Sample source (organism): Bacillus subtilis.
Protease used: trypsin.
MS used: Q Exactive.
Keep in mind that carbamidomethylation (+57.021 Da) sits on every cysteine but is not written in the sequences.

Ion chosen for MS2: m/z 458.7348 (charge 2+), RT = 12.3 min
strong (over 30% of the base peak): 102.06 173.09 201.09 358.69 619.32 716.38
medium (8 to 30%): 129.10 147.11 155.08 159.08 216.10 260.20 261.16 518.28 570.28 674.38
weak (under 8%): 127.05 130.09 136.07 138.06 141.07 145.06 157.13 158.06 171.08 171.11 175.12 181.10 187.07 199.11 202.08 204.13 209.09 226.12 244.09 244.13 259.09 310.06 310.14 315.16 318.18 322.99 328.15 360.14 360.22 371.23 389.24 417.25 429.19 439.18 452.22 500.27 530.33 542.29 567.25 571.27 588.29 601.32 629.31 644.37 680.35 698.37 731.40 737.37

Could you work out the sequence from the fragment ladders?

The precursor has m/z 458.7348 and charge 2+, which gives a neutral mass of 915.455 Da.

y series, C-terminal residue first, counted from water plus a proton (19.018):
y1 147.11: +128.09 = K
y2 260.20: +113.09 = L/I
y3 389.24: +129.04 = E
y4 518.28: +129.04 = E
y5 619.32: +101.04 = T
y6 716.38: +97.06 = P
Gap between the last y ion and the whole peptide (MH+): 200.08 = a mass that would fit A + E

That gives <200.08>PTEELK; these steps do not settle the rest. Each L may be isoleucine.

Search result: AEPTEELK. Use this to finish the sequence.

200.08 Da is AE, whose residues add up to 200.080.
The peptide's calculated mass is 915.455 Da.

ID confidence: secure, 99%
Ion assignments: 102.06 -> E immonium, 129.10 -> y1-H2O, 130.09 -> y1-NH3, 147.11 -> y1, 171.11 -> internal PT-CO, 173.09 -> a2, 181.10 -> internal PT-H2O, 199.11 -> internal PT, 201.09 -> b2, 259.09 -> internal EE, 260.20 -> y2, 310.14 -> internal EPT-H2O, 328.15 -> internal EPT, 358.69 -> y6++, 360.14 -> internal TEE, 371.23 -> y3-H2O, 389.24 -> y3, 500.27 -> y4-H2O, 518.28 -> y4, 570.28 -> internal PTEEL, 601.32 -> y5-H2O, 619.32 -> y5, 698.37 -> y6-H2O, 716.38 -> y6